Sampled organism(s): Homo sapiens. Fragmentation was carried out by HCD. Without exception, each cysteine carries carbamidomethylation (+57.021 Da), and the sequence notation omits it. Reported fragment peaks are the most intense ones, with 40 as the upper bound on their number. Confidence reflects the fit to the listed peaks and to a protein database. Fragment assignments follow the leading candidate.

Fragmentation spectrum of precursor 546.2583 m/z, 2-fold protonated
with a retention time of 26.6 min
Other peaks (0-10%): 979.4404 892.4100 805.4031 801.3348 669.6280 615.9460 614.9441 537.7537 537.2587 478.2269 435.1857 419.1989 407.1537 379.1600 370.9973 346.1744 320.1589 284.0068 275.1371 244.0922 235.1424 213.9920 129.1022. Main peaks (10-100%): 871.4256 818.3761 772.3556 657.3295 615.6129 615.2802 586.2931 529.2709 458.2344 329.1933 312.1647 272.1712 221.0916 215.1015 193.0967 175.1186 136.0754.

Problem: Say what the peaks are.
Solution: immonium Y = 136.0754 | y1 = 175.1186 | a2 = 193.0967 | int VD = 215.1015 | b2 = 221.0916 | int DAG = 244.0922 | y3-NH3 = 312.1647 | b3 = 320.1589 | y3 = 329.1933 | b4 = 435.1857 | y4 = 458.2344 | y5 = 529.2709 | y6 = 586.2931 | y7 = 657.3295 | y8 = 772.3556 | y9 = 871.4256

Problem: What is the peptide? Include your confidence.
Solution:
1. GYVDAGAEPGR (0.99)